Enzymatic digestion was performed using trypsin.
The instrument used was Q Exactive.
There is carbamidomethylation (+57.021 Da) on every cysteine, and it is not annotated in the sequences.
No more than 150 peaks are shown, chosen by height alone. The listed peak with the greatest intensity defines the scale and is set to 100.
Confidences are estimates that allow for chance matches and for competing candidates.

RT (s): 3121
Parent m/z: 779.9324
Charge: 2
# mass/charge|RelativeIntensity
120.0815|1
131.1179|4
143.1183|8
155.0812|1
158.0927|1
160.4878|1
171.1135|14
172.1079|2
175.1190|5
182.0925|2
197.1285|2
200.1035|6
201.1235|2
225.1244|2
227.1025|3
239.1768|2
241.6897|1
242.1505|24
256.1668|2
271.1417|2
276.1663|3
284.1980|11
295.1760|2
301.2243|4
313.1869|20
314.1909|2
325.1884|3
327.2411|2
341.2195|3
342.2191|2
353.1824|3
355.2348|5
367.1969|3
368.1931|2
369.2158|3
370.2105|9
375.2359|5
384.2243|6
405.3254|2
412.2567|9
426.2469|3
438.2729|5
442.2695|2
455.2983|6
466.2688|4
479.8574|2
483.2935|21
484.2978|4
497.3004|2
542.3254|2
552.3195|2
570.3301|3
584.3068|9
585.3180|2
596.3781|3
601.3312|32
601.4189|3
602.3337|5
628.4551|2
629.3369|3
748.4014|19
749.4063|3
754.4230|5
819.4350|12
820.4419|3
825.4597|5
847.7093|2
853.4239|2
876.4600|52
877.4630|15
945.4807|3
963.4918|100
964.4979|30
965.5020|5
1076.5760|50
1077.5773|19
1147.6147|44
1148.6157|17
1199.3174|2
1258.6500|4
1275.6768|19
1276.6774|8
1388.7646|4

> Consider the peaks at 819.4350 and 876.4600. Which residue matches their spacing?
Peak-to-peak difference 57.0250; matches glycine (G), residue mass 57.0215.

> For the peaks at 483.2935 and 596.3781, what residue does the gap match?
Observed difference: 113.0846. Matching residue: leucine or isoleucine (L/I). Residue mass: 113.0841.

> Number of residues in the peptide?
15 amino acid residues.

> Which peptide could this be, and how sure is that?
#1 AVIQAISGAFPEVTR: 0.99

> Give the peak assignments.
120.0815	imm. F
143.1183	a2
158.0927	y1-NH3
171.1135	b2
172.1079	int. QA-CO
175.1190	y1
200.1035	int. QA
201.1235	int. IS
227.1025	int. PE
242.1505	int. IQ
276.1663	y2
284.1980	b3
313.1869	int. IQA
314.1909	int. IQA isotope
341.2195	int. VIQ
375.2359	y3
412.2567	b4
455.2983	a5
466.2688	b5-NH3
483.2935	b5
484.2978	b5 isotope
584.3068	y5-NH3
596.3781	b6
601.3312	y5
602.3337	y5 isotope
629.3369	y12-H2O^2
748.4014	y6
749.4063	y6 isotope
819.4350	y7
820.4419	y7 isotope
876.4600	y8
877.4630	y8 isotope
945.4807	y9-H2O
963.4918	y9
964.4979	y9 isotope
965.5020	y9 2nd isotope
1076.5760	y10
1077.5773	y10 isotope
1147.6147	y11
1148.6157	y11 isotope
1258.6500	y12-NH3
1275.6768	y12
1276.6774	y12 isotope
1388.7646	y13

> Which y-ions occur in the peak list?
y1, y2, y3, y5, y6, y7, y8, y9, y10, y11, y12 and y13.

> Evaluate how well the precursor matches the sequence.
Taking 779.9330 as the calculated m/z, the error equals -0.8 ppm.